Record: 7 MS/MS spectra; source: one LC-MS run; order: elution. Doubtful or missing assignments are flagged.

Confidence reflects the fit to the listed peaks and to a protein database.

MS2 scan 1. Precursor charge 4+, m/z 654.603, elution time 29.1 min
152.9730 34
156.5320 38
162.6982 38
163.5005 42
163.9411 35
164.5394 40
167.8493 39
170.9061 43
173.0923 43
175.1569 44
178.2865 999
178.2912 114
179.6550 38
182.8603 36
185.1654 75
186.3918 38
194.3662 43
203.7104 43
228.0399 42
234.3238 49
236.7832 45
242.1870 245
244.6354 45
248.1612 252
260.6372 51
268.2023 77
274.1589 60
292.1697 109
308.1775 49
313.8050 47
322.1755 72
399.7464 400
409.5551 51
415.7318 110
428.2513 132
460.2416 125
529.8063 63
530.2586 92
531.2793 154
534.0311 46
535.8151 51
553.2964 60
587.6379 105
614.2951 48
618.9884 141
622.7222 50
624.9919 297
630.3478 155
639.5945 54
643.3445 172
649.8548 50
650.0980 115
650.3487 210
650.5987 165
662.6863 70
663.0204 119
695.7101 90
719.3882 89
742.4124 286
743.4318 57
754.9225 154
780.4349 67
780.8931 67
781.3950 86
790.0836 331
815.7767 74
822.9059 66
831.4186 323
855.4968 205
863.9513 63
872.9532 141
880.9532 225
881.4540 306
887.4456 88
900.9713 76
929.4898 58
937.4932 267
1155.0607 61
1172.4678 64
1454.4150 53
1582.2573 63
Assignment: KEGNTLVIVTADHAHASQIVAPDTK, probability 99%
Assigned peaks:
248.16,y2
460.24,y4
531.28,y5
630.35,y6
743.43,y7
780.89,y15(2+)
831.42,y16(2+)
880.95,y17(2+)
587.64,y17(3+)
937.49,y18(2+)
530.26,b5
643.34,b6
322.18,b6(2+)
742.41,b7
855.50,b8
428.25,b8(2+)
553.30,b16(3+)
872.95,b17(2+)
624.99,b18(3+)
662.69,b19(3+)
695.71,b20(3+)
719.39,b21(3+)
790.08,b23(3+)
173.09,y3-H2O(2+)
822.91,y16-NH3(2+)
863.95,b17-H2O(2+)
650.10,precursor-H2O(4+)
650.35,precursor-NH3(4+)
650.60,precursor-NH3(4+) isotope
663.02,b19(3+) isotope
781.40,y15(2+) isotope
881.45,y17(2+) isotope

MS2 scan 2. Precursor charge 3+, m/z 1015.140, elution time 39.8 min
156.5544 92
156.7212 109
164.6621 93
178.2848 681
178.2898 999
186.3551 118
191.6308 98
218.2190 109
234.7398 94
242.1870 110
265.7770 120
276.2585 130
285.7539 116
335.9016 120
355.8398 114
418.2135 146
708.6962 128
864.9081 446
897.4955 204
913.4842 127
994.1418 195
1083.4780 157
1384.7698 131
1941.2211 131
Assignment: SGKYDTIIC[Carbamidomethyl]NYPNGDM[Oxidation]VGHTGVMEAAVK, probability 35%; else SGKYDTIIC[Carbamidomethyl]NYPNGDMVGHTGVM[Oxidation]EAAVK, probability 25%; else none of these, probability 40%
Assigned peaks under the best match:
864.91,y17(2+)
1083.48,y20(2+)
418.21,b4-H2O

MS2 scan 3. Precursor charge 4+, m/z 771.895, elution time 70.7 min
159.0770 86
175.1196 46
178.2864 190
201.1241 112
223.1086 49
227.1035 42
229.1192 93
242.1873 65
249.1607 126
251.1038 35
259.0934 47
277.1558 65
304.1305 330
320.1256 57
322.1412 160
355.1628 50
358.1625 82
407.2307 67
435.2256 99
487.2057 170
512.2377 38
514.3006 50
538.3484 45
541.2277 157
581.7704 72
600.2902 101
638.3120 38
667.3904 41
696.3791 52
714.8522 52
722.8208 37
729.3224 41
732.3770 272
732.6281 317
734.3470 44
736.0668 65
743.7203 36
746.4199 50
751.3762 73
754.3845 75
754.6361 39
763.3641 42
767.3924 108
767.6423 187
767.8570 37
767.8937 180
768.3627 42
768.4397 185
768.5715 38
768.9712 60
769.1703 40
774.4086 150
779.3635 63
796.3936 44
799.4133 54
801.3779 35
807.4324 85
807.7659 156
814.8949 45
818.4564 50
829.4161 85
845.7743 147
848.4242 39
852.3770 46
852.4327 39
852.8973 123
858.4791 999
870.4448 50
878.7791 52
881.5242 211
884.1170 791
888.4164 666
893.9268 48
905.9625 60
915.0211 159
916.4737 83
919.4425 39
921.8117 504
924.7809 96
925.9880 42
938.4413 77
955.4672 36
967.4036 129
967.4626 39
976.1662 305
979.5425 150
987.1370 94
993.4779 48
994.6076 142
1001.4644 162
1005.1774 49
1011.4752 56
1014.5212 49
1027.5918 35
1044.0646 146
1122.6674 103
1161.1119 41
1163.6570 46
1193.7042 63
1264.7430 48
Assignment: ASYLDDVDTVRPDNMQAAQLLTEHLIR, probability 99%
Assigned peaks:
175.12,y1
538.35,y4
667.39,y5
768.44,y6
881.52,y7
994.61,y8
1122.67,y9
1193.70,y10
1264.74,y11
736.07,y19(3+)
1161.11,y20(2+)
774.41,y20(3+)
807.43,y21(3+)
845.77,y22(3+)
884.12,y23(3+)
921.81,y24(3+)
976.17,y25(3+)
732.38,y25(4+)
1005.18,y26(3+)
159.08,b2
322.14,b3
435.23,b4
916.47,y16-H2O(2+)
1044.06,y18-H2O(2+)
304.13,b3-H2O
407.23,a4
767.39,precursor-H2O(4+)
767.64,precursor-NH3(4+)
732.63,y25(4+) isotope
767.89,precursor-NH3(4+) isotope
807.77,y21(3+) isotope

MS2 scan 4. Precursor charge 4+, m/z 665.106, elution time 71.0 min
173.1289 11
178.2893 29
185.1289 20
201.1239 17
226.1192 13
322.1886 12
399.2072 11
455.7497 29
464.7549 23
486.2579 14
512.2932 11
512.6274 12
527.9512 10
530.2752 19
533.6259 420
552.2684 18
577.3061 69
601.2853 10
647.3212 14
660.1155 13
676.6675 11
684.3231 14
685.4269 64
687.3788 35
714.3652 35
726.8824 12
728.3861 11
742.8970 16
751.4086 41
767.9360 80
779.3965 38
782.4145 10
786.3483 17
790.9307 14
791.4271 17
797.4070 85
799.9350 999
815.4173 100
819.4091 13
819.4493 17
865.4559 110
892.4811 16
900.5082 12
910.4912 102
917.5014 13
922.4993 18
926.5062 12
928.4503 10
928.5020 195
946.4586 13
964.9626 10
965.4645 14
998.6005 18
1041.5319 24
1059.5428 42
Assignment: LSLGDLDTLMPQDM[Oxidation]INAKPISAAVK, probability 90%
Assigned peaks:
685.43,y7
998.60,y10
687.38,y13(2+)
751.41,y14(2+)
799.94,y15(2+)
533.63,y15(3+)
865.46,y16(2+)
577.31,y16(3+)
201.12,b2
486.26,b5
714.37,b7
815.42,b8
928.50,b9
1059.54,b10
742.90,y14-NH3(2+)
767.94,y15-CH4SO(2+)
790.93,y15-H2O(2+)
791.43,y15-NH3(2+)
797.41,b8-H2O
910.49,b9-H2O
1041.53,b10-H2O
173.13,a2
900.51,a9
226.12,PQ internal

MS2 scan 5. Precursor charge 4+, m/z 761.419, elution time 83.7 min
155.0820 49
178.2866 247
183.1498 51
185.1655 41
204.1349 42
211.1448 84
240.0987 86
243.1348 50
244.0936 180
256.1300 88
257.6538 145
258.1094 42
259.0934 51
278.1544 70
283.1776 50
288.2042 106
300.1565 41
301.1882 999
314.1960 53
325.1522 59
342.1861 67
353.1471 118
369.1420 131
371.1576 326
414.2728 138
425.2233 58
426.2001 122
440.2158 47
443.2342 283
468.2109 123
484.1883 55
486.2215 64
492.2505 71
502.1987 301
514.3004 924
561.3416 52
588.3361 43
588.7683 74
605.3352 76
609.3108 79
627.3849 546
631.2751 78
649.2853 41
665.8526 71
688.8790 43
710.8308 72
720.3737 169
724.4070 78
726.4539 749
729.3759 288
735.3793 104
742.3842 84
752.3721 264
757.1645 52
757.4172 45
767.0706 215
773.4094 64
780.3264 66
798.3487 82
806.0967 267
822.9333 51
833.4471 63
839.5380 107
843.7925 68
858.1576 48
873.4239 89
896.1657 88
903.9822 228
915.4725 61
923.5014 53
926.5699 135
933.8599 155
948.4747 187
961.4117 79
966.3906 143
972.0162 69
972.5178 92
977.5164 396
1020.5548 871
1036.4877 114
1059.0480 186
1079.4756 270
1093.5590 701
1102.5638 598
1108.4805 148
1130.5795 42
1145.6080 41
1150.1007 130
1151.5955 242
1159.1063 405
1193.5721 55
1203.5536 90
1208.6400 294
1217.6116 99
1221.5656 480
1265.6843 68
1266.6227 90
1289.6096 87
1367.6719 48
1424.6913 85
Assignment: DQIDAIYHQTGVRPLVFYSIVLPEIR, probability 90%
Assigned peaks:
288.20,y2
514.30,y4
257.65,y4(2+)
627.38,y5
314.20,y5(2+)
726.45,y6
839.54,y7
926.57,y8
896.17,y23(3+)
933.86,y24(3+)
244.09,b2
903.98,b16(2+)
977.52,b17(2+)
1059.05,b18(2+)
1102.56,b19(2+)
735.38,b19(3+)
1159.11,b20(2+)
1208.64,b21(2+)
806.10,b21(3+)
843.79,b22(3+)
1093.56,b19-H2O(2+)
1150.10,b20-H2O(2+)
757.16,precursor-NH3(4+)
183.15,PL-CO internal
211.14,PL internal
243.13,EI internal
300.16,IDA internal
757.42,precursor-NH3(4+) isotope

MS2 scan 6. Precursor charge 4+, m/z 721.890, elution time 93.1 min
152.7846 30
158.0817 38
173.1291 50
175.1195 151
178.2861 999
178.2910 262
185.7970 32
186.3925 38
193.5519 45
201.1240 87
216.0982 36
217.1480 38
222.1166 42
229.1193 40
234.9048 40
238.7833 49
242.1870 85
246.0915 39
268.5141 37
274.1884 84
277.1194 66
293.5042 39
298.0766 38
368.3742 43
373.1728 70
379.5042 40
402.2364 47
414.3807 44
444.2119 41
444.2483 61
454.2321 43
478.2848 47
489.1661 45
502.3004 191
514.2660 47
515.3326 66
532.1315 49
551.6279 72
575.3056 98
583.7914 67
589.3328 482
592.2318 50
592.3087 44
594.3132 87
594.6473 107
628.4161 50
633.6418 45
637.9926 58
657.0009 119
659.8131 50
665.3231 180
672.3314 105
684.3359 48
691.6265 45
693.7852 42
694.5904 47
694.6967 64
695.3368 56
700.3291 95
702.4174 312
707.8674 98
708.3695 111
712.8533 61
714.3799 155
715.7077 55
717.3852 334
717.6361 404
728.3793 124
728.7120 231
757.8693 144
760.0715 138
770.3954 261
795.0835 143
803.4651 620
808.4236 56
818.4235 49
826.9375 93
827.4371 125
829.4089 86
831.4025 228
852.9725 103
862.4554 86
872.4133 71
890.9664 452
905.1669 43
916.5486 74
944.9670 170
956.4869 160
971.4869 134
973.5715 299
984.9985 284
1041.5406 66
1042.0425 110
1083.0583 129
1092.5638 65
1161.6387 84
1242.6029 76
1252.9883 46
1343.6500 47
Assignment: ARIDEDLKNQAADVLAGMGLTISDLVR, probability 99%
Assigned peaks:
175.12,y1
274.19,y2
502.30,y4
589.33,y5
702.42,y6
803.47,y7
402.24,y7(2+)
916.55,y8
973.57,y9
1161.64,y11
700.33,b6
592.31,b10(2+)
770.40,b14(2+)
826.94,b15(2+)
551.63,b15(3+)
862.46,b16(2+)
575.31,b16(3+)
890.97,b17(2+)
594.31,b17(3+)
956.49,b18(2+)
637.99,b18(3+)
985.00,b19(2+)
657.00,b19(3+)
1041.54,b20(2+)
694.70,b20(3+)
728.38,b21(3+)
795.08,b23(3+)
478.28,y9-H2O(2+)
583.79,b10-NH3(2+)
818.42,b15-NH3(2+)
1083.06,b21-H2O(2+)
672.33,a6
717.39,precursor-H2O(4+)
717.64,precursor-NH3(4+)
173.13,IS-CO internal
201.12,IS internal
229.12,ID internal
242.19,LK internal
246.09,GMG internal
514.27,RIDE internal
594.65,b17(3+) isotope
728.71,b21(3+) isotope
827.44,b15(2+) isotope
1042.04,b20(2+) isotope

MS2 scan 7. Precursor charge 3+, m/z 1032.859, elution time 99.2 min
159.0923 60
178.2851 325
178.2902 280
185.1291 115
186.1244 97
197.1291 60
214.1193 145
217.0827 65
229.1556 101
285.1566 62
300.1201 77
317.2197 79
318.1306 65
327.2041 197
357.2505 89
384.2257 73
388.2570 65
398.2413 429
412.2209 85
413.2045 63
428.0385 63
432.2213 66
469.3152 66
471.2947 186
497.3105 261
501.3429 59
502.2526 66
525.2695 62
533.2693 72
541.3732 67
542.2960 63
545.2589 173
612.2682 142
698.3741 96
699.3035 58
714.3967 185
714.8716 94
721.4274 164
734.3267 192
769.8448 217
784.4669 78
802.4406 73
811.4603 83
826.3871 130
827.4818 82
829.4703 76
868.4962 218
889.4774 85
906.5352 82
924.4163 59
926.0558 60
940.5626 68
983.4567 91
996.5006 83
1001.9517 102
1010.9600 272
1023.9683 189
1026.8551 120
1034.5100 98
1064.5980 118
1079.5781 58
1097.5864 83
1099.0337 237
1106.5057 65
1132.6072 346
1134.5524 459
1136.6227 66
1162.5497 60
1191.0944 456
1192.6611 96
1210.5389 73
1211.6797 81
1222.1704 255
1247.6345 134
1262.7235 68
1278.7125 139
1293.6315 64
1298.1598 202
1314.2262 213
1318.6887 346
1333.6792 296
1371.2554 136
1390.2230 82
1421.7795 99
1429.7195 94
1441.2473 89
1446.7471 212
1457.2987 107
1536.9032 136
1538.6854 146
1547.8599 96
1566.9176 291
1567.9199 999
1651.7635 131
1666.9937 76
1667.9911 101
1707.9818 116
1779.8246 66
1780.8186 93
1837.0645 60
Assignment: SETIATLLAEDETLDENELGEILHAIEK, probability 90%
Assigned peaks:
1034.51,y18(2+)
1099.03,y19(2+)
1134.55,y20(2+)
1191.09,y21(2+)
1247.63,y22(2+)
1298.16,y23(2+)
1333.68,y24(2+)
1390.22,y25(2+)
217.08,b2
318.13,b3
502.25,b5
829.47,b8
300.12,b3-H2O
413.20,b4-H2O
698.37,b7-H2O
811.46,b8-H2O
1026.86,precursor-H2O(3+)
Apparently also in the isolation window: YGYDISGPATNAQEAIQWTYFGYLAAVK, charge 3, m/z 1033.17; its peaks: y3 317.22, y4 388.26, y5 501.34, b5 612.27, b6 699.30, y7 721.43, y8 868.50, b9 924.42, y10 1132.61, b12 1210.54, y11 1318.69, y12 1446.75, b15 1538.69, b16 1651.76, b17 1779.82

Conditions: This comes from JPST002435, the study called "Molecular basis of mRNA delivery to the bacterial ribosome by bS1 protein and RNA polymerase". In terms of species, the sample is from Escherichia coli. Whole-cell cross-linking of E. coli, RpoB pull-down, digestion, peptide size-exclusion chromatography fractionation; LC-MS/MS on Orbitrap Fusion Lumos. The proteins were cleaved with trypsin. Fragmentation was carried out by HCD, with Orbitrap Fusion Lumos as the instrument.